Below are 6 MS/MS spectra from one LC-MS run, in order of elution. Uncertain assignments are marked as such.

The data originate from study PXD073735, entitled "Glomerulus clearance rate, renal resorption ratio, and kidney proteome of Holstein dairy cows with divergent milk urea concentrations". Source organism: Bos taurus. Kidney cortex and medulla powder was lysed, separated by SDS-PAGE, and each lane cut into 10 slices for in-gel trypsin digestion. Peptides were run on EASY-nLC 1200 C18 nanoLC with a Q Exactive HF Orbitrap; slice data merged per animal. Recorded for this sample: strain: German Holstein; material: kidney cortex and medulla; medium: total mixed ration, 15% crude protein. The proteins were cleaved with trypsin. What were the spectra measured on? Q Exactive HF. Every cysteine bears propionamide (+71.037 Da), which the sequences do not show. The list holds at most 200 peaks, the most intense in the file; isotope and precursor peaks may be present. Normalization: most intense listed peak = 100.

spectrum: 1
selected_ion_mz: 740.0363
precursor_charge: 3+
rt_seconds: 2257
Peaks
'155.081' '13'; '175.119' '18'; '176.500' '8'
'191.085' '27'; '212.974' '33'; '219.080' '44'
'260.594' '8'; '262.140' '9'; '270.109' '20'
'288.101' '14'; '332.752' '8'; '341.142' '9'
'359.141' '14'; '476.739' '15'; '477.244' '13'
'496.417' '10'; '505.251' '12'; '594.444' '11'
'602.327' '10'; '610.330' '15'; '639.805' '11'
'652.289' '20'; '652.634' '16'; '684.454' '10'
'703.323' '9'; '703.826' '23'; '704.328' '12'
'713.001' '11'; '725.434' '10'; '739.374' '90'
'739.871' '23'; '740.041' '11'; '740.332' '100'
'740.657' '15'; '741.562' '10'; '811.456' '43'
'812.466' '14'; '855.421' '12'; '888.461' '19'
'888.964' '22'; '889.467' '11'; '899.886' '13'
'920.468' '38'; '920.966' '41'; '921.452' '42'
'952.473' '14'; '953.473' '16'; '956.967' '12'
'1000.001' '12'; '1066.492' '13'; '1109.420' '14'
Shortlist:
* KPEELTIPGDAGGPCAPHTQK isolated at M+1, 90%
Intensity explained: 26%
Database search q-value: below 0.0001
Identified fragments: y5 610.330, y7 855.421, y8 952.473, y8^2+ 476.739, y9^2+ 505.251, y10 1066.492, y14^2+ 703.826, b7 811.456, b18^2+ 921.452, internal PGD 270.109, y8^2+ isotope 477.244, y14^2+ isotope 704.328, b7 isotope 812.466, y8 isotope 953.473

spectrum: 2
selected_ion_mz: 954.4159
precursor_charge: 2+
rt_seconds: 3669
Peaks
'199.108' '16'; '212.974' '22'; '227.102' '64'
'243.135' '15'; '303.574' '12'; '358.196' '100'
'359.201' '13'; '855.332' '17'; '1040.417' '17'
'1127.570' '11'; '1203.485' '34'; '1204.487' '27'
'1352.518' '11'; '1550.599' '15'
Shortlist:
* N(deam)SGNHCGIANYPSYPEI, 45%
* NSGN(deam)HCGIANYPSYPEI, 35%
* NSGNHCGIAN(deam)YPSYPEI, 5%
* none of these, 15%
Identified fragments, assuming the first: y3 358.196, b8 855.332, b10 1040.417, b11 1203.485, y2-18 243.135, internal PE-28 199.108, internal PE 227.102, y3 isotope 359.201, b11 isotope 1204.487

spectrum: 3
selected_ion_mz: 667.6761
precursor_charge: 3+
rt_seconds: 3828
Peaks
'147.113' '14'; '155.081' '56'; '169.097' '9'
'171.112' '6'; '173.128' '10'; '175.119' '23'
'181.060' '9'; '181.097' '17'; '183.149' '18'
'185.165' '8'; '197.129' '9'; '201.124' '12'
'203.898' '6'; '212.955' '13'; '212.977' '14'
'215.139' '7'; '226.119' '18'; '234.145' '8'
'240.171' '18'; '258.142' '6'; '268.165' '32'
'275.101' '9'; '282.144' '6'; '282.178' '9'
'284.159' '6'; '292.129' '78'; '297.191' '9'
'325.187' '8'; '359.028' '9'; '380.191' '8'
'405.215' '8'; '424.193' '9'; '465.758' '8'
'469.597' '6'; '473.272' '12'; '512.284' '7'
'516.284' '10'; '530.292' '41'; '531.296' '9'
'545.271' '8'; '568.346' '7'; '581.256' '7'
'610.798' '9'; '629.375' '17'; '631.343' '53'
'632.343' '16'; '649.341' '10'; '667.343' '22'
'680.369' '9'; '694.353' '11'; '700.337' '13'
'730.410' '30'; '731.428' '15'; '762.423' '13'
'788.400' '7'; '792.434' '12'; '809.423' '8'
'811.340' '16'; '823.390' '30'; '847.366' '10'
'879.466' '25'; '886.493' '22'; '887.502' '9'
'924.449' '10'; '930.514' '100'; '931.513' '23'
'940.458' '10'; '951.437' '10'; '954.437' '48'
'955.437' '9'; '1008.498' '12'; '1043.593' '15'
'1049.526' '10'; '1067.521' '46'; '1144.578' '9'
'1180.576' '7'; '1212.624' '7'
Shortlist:
* ATAPVSFNYYGVVTGPAASK isolated at M+1, 90%
Intensity explained: 31%
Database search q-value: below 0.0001
Identified fragments: y1 147.113, y2 234.145, y5 473.272, y6 530.292, y7 631.343, y8 730.410, y10 886.493, y12 1212.624, b8 788.400, y6-18 512.284, y11-18^2+ 516.284, b2-18 155.081, b3-18 226.119, p^3+ 667.343, internal APV 268.165, internal PVS 284.159, internal PVSFN 545.271, y6 isotope 531.296, y7 isotope 632.343, y10 isotope 887.502

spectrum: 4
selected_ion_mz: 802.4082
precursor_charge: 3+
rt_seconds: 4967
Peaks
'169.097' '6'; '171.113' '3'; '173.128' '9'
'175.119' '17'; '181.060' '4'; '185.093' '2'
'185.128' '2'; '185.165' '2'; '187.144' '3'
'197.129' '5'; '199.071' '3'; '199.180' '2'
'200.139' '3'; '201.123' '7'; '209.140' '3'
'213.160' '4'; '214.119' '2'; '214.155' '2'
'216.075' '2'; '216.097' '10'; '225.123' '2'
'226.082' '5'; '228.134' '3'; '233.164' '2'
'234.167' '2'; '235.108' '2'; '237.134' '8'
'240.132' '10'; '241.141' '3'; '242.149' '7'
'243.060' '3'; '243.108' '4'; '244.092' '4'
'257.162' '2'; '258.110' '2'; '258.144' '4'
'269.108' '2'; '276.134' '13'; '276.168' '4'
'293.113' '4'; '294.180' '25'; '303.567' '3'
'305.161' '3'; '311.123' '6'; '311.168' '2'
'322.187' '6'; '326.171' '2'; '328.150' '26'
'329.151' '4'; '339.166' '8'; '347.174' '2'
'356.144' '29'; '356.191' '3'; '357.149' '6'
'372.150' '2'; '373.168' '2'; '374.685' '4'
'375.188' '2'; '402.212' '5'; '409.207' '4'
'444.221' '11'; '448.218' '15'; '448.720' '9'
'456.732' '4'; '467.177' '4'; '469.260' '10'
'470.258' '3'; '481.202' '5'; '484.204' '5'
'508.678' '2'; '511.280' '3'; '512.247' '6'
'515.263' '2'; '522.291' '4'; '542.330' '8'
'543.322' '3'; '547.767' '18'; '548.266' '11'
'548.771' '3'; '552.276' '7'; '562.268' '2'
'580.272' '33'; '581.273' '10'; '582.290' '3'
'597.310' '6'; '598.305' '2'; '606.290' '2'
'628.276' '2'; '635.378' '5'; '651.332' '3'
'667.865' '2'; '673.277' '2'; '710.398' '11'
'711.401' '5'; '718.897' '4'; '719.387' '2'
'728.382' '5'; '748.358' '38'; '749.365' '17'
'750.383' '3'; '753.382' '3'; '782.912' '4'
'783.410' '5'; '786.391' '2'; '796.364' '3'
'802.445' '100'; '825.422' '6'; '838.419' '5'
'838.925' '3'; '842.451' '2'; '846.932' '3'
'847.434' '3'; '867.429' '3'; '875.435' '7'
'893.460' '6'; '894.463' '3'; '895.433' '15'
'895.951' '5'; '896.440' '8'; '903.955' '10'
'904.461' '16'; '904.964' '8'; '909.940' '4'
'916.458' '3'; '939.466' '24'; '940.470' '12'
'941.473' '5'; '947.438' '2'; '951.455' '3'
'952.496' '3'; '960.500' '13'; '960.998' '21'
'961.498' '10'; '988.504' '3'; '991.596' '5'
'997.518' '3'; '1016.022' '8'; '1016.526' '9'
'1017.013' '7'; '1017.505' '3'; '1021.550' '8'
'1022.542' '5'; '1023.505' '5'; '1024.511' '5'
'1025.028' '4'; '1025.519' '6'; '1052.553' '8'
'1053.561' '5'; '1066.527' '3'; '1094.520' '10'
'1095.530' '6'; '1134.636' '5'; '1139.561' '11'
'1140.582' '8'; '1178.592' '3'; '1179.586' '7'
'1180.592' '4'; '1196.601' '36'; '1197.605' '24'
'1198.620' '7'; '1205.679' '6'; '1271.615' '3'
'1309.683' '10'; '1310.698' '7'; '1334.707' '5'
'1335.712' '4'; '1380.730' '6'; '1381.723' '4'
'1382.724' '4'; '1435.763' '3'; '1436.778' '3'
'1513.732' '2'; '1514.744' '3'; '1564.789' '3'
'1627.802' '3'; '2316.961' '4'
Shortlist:
* ENLQLN(deam)QETEAIKEELLDFK, 45%
* ENLQ(deam)LNQETEAIKEELLDFK, 35%
* ENLQLNQETEAIKEELLDFK isolated at M+1, 20%
Identified fragments, assuming the first: y2 294.180, y3 409.207, y4 522.291, y5 635.378, y7 893.460, y8 1021.550, y8^2+ 511.280, y9 1134.636, y10 1205.679, y11 1334.707, y11^2+ 667.865, y12 1435.763, y13 1564.789, y13^2+ 782.912, y14^2+ 846.932, y15^2+ 904.461, y16^2+ 960.998, y17^2+ 1025.028, b2 244.092, y2-18 276.168, y7-18 875.435, y14-17^2+ 838.419, y15-18^2+ 895.433, y15-17^2+ 895.951, y16-17^2+ 952.496, y17-18^2+ 1016.022, b2-18 226.082, b3-18 339.166, b13-17^2+ 748.358, a2 216.097, internal NLQ 356.191, internal LQLN(deam) 470.258, y13^2+ isotope 783.410, y14-17^2+ isotope 838.925, y14^2+ isotope 847.434, y7 isotope 894.463, y15^2+ isotope 904.964, y16^2+ isotope 961.498, y17-18^2+ isotope 1016.526, y11 isotope 1335.712, y12 isotope 1436.778

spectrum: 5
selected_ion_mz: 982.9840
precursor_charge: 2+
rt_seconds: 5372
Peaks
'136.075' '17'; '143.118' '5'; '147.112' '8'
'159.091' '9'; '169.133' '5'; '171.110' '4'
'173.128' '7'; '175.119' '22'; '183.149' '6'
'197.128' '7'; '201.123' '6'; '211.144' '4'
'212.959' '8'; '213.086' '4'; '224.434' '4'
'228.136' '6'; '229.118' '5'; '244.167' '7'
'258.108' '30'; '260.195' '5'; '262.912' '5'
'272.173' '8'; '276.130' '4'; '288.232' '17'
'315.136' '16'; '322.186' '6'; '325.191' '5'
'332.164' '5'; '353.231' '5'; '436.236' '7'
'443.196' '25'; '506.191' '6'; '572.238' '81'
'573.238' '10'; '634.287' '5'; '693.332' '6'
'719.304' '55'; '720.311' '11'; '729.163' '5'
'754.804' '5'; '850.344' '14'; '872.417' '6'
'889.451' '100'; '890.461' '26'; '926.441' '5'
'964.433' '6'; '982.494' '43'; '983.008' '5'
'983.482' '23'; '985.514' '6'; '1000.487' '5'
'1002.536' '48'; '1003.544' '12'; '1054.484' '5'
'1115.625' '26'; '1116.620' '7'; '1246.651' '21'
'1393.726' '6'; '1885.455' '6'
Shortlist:
* LAM(ox)Q(-nh3)EFMILPVGAENFR, 75%
* none of these, 25%
Identified fragments: y1 175.119, y2 322.186, y3 436.236, y6 693.332, y8 889.451, y9 1002.536, y10 1115.625, y11 1246.651, y12 1393.726, y16^2+ 926.441, b3 332.164, b4 443.196, b5 572.238, b6 719.304, b7 850.344, y8-17 872.417, y9-17 985.514, internal PV-28 169.133, internal LP-28 183.149, internal PV 197.128, internal LP 211.144, internal VGA 228.136, internal GAE 258.108, b5 isotope 573.238, b6 isotope 720.311, y8 isotope 890.461, y9 isotope 1003.544, y10 isotope 1116.620

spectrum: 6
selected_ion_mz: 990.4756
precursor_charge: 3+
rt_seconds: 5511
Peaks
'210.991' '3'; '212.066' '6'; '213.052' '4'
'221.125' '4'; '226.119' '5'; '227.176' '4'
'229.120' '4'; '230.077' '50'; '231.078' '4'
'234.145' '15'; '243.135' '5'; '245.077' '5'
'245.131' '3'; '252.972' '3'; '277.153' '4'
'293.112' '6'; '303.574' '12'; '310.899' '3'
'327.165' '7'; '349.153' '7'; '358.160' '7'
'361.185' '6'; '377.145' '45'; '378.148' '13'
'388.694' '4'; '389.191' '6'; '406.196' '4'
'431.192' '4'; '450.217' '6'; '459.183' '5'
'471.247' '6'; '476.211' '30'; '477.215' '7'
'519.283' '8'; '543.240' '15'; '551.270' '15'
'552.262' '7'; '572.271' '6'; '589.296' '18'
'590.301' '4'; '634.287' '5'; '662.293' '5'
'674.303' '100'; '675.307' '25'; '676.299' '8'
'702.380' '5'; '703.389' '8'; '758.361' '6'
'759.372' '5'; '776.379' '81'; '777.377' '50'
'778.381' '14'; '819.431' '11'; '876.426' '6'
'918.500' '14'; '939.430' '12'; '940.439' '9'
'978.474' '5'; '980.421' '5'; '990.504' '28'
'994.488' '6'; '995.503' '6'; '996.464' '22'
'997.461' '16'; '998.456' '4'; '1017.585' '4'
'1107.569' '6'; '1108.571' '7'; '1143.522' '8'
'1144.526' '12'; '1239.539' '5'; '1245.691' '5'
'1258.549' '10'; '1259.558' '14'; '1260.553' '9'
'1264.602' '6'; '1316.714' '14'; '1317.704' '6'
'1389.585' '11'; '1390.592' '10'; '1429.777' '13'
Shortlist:
* DNFVIIYELLDELMDFGYPQTTDSK isolated at M+3, 99%
Intensity explained: 68%
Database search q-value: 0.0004
Identified fragments: y2 234.145, y4 450.217, y5 551.270, y7 776.379, y7^2+ 388.694, y8 939.430, y9 996.464, y10 1143.522, y10^2+ 572.271, y11 1258.549, y12 1389.585, b2 230.077, b3 377.145, b4 476.211, b5 589.296, b6 702.380, b8 994.488, b9 1107.569, y6-17 662.293, y7-18 758.361, b2-18 212.066, b2-17 213.052, b4-17 459.183, a3 349.153, internal PQ 226.119, internal II 227.176, internal LD 229.120, internal EL 243.135, internal DE 245.077, internal LM 245.131, internal IY 277.153, internal YE 293.112, internal PQT 327.165, internal LDE 358.160, internal NFV 361.185, internal IYE 406.196, internal ELLD 471.247, internal IIYE 519.283, internal PQTTD 543.240, b2 isotope 231.078, b3 isotope 378.148, b4 isotope 477.215, b5 isotope 590.301, b6 isotope 703.389, y7 isotope 777.377, y7 2nd isotope 778.381, y8 isotope 940.439, y9 isotope 997.461, y9 2nd isotope 998.456, b9 isotope 1108.571, y10 isotope 1144.526, y11 isotope 1259.558, y11 2nd isotope 1260.553, y12 isotope 1390.592